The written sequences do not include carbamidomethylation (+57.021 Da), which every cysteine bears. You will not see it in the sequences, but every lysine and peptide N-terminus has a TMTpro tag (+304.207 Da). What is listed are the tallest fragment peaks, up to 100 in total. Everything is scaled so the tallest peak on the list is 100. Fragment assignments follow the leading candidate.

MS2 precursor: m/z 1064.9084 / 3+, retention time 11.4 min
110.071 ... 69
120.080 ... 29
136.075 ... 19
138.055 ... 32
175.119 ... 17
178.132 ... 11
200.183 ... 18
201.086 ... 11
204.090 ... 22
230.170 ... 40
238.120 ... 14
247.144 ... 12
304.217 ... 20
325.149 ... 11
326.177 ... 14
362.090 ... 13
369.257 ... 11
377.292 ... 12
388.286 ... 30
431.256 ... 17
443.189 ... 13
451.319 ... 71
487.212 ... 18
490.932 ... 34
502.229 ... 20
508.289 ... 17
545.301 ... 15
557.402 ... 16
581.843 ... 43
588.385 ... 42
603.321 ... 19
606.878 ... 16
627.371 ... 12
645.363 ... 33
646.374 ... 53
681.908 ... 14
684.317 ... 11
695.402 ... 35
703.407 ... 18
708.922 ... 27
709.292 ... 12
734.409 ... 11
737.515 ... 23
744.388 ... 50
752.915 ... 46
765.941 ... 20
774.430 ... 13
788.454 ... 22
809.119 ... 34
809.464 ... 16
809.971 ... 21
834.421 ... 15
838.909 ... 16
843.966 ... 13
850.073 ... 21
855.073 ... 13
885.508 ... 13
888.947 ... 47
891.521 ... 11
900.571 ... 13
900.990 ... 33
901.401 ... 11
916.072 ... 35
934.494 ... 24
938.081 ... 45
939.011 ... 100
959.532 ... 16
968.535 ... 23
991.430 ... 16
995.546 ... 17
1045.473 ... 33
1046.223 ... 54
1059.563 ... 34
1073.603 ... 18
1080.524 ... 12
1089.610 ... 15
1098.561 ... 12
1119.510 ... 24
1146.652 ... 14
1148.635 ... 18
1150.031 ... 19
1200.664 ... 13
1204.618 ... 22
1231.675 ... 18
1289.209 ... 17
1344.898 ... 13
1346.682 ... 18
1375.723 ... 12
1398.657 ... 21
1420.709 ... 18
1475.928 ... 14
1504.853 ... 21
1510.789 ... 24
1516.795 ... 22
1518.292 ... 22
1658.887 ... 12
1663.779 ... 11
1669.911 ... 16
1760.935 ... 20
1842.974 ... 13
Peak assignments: y1+ +K 451.319 | y2+ +H 588.385 | y3+ +D 703.407 | y6+ +WSL 1089.610 | y6++ 545.301 | y7+ +D 1204.618 | b1+ +K 737.515 | b1++ 369.257 | b2+ +Y 900.571 | b4++ +FD 581.843 | b6++ +QV 695.402 | b7+ +D 1504.853 | b7++ 752.915 | b8++ +I 809.464 | y5-H2O+ 885.508 | b9-H2O++ 843.966 | b10-H2O++ 900.990 | internal LDWS 502.229 | imm. H 110.071 | imm. F 120.080 | imm. Y 136.075 | b8++ 13C 809.971
ID: KYFDQVDISNGLDWSLDHK
Est. probability: 0.99
Not ruled out: -
PTMs: only the fixed ones
Elemental formula: C127[13C]21H225N29[15N]6O42
Calculated monoisotopic mass: 3191.7073 Da
Share of listed intensity explained: 27%
Bonds covered: 11 of 18
From protein: Regucalcin (RGN, Q15493)
Position in protein: 145-163
Precursor neutral mass: 3191.703 Da

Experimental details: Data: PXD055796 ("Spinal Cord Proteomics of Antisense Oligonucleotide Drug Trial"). Species: Homo sapiens. Sample conditions: run type: fraction series; material: spinal cord tissue; extract: high-pH reversed-phase peptide fraction; fraction: 06. The proteins underwent trypsin digestion. Instrument = Orbitrap Astral; fragmentation = HCD.